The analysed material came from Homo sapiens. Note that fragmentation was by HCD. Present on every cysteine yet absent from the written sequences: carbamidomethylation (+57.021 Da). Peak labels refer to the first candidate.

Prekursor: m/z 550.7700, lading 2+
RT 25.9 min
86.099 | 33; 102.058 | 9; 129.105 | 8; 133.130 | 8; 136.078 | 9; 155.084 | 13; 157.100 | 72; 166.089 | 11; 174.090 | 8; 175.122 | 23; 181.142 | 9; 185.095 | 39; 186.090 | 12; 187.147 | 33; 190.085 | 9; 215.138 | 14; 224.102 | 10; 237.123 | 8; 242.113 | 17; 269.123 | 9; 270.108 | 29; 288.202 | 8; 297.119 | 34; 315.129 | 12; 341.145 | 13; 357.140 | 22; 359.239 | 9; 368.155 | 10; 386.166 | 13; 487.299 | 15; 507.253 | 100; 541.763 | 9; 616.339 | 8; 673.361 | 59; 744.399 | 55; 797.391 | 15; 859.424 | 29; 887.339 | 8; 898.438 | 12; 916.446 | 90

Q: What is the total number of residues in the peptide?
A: 11 residues.

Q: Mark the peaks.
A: y10(2+) 507.25, y9 916.45, y6 673.36, y7 744.40, int(GEQ-H2O) 297.12, y8 859.42, int(PGD) 270.11, b4 357.14, b3 242.11, y4 487.30, int(AGEQ) 386.17, int(PGDA) 341.15, y9-H2O 898.44, int(GEQ) 315.13, b3-H2O 224.10, precursor-H2O(2+) 541.76, y3 359.24, y2 288.20, y5 616.34

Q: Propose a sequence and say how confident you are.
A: SPGDAGEQAIR
Match confidence: 99%

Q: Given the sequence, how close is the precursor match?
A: Using the theoretical m/z of 550.7702, one obtains an error of -0.3 ppm.

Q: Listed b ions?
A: b3 and b4.

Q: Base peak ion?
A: For m/z 507.253, the assignment is y10(2+): the last 10 residues (PGDAGEQAIR), charge 2+.

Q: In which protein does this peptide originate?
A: Vinculin (VCL, P18206), residues 290 to 300.